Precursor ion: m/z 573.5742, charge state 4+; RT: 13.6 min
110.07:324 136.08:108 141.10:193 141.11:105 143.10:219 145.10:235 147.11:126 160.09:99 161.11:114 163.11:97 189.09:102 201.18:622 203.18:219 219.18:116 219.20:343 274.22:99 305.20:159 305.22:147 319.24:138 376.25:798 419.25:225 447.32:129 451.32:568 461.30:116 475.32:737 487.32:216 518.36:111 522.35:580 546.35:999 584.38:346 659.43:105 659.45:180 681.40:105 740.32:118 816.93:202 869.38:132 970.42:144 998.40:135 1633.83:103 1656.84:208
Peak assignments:
m/z 376.25: b1+
m/z 447.32: a2+
m/z 451.32: y1+
m/z 475.32: b2+
m/z 518.36: a3+
m/z 522.35: y2+
m/z 546.35: b3+
m/z 659.43: b4+
m/z 816.93: y13++
m/z 1656.84: b14+
Hits:
1) [iTRAQ8plex]-AVALPAGGRGDEEELAK[iTRAQ8plex], probability 90%
Molecular formula: C85[13C]14H167N27[15N]2O32
Share of listed intensity explained: 45%
Observed mass: 2290.268 Da
Order not shown by the fragments: P5-E14

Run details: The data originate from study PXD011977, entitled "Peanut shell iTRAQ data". The biological source of the sample is Arachis hypogaea. Recorded for this sample: run type: fraction series; material: shell; extract: high-pH reversed-phase peptide fraction; itraq channels: mixed treatment conditions. Cleavage enzyme: trypsin. Which instrument? TripleTOF 5600.